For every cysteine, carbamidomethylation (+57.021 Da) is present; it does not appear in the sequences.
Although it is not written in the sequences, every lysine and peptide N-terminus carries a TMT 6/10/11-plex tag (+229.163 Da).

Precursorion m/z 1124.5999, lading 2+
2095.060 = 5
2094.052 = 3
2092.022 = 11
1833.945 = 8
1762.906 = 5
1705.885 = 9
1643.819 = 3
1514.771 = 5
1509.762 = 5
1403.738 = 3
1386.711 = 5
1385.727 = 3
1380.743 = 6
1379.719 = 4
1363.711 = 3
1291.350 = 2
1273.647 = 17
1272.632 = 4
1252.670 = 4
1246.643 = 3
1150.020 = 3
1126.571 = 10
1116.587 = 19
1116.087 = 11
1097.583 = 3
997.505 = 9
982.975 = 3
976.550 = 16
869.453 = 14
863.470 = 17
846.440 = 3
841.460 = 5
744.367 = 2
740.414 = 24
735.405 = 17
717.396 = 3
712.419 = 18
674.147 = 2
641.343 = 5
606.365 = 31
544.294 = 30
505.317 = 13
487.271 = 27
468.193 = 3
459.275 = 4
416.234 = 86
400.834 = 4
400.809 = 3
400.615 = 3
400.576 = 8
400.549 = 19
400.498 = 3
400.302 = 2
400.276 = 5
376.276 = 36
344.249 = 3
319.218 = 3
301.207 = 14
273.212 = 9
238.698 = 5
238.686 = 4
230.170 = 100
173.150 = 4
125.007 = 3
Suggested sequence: ADAGPVEQQFLQETEK [confident]
Chemical formula: C93[13C]8H160N22[15N]2O33 | Precursor error: +2.8 ppm | Matched intensity: 73% | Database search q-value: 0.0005 | Protein: RCG41048, isoform CRA_a (Akap9, A6K272) | Protein positions: 1937-1952 | Protein's organism: Rattus norvegicus | Order not fixed by the main ion series: Q9-F10
Fragment assignments:
intact tag 230.170
b2 416.234
y1 376.276
y3 606.365
b4 544.294
b3 487.271
b6 740.414
precursor-17(2+) M+1 1116.587
a6 712.419
y5 863.470
y4 735.405
y6 976.550
b7 869.453
b1 301.207
y2 505.317
precursor-17(2+) 1116.087
a1 273.212
b8 997.505
a7 841.460
b5 641.343
b10 1272.632
a3 459.275
y9 1379.719
b11 1385.727
y5-17 846.440
y4-18 717.396

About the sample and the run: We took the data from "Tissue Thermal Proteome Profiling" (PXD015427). The sample was sourced from Rattus norvegicus. The enzyme used for digestion was trypsin. Fragmentation was carried out by HCD, with Q Exactive as the instrument.